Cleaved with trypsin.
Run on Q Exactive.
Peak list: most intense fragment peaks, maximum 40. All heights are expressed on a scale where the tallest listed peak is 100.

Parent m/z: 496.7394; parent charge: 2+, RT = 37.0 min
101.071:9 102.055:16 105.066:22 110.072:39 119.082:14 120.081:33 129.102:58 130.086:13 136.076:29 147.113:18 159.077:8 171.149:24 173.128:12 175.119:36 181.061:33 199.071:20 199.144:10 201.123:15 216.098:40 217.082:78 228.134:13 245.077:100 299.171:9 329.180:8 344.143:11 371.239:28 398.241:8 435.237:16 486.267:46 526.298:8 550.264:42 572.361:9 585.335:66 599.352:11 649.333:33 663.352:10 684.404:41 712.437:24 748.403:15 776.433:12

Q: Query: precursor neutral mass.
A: 991.464 Da = 2 × (m/z − 1.00728).

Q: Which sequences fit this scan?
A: DEVVDIM(ox)R (99%)

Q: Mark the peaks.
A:
- immonium E, 102.06
- y_1, 175.12
- a_2, 217.08
- b_2, 245.08
- b_3, 344.14
- y_3-CH4SO, 371.24
- y_3, 435.24
- y_4-CH4SO, 486.27
- y_4, 550.26
- y_5-CH4SO, 585.34
- y_5, 649.33
- y_6-CH4SO, 684.40
- y_6, 748.40